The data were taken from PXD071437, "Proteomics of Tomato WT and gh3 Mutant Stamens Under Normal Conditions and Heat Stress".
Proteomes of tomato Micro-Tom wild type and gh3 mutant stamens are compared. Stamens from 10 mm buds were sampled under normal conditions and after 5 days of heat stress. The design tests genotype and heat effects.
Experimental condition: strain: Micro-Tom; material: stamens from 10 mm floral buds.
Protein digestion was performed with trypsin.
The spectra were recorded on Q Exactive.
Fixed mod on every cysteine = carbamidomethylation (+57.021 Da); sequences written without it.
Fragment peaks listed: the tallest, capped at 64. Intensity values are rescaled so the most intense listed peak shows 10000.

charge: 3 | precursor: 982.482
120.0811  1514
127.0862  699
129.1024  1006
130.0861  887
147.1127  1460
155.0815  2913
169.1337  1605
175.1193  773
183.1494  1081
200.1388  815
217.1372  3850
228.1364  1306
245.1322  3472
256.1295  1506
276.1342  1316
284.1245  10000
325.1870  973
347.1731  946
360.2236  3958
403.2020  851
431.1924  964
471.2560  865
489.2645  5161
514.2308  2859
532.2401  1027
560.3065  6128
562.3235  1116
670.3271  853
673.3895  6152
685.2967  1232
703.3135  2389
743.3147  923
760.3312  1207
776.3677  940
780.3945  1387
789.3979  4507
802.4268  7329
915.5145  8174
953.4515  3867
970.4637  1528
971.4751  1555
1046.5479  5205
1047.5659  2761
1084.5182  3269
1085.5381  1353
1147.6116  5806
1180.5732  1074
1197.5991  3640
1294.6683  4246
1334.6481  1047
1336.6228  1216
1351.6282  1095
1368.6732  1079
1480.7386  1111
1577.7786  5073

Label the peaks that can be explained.
284.1245 is int(PGE); 915.5145 is y8; 802.4268 is y7; 673.3895 is y6; 560.3065 is y5; 1147.6116 is y10; 1046.5479 is y9; 489.2645 is y4; 1577.7786 is y14; 789.3979 is y14 2+; 1294.6683 is y11; 360.2236 is y3; 953.4515 is b10-NH3; 217.1372 is a2; 1197.5991 is b12; 245.1322 is b2; 1084.5182 is b11; 155.0815 is int(GP); 703.3135 is b7; 971.4751 is b10 isotope; 970.4637 is b10; 120.0811 is F immonium; 256.1295 is int(TGP); 147.1127 is y1; 780.3945 is y14-H2O 2+; 228.1364 is int(IN); 685.2967 is b7-H2O; 760.3312 is b8; 1480.7386 is y13; 1351.6282 is b14-NH3; 1368.6732 is b14; 1180.5732 is b12-NH3; 532.2401 is int(PGEFT); 129.1024 is y1-H2O; 325.1870 is int(PIN); 431.1924 is int(PGEF); 743.3147 is b8-NH3; 130.0861 is y1-NH3; 471.2560 is y4-H2O; 200.1388 is int(IN-CO); 127.0862 is int(GP-CO)

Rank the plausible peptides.
LMAGDNTGPINIGNPGEFTMLELAENVK
Est. probability: 0.99

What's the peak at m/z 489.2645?
That's y4 at m/z 489.2645, in other words the last 4 residues (ENVK), charge 1+.

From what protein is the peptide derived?
UDP-glucuronate decarboxylase (A0A3Q7GNU6), residues 261 to 288.

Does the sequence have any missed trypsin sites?
Zero.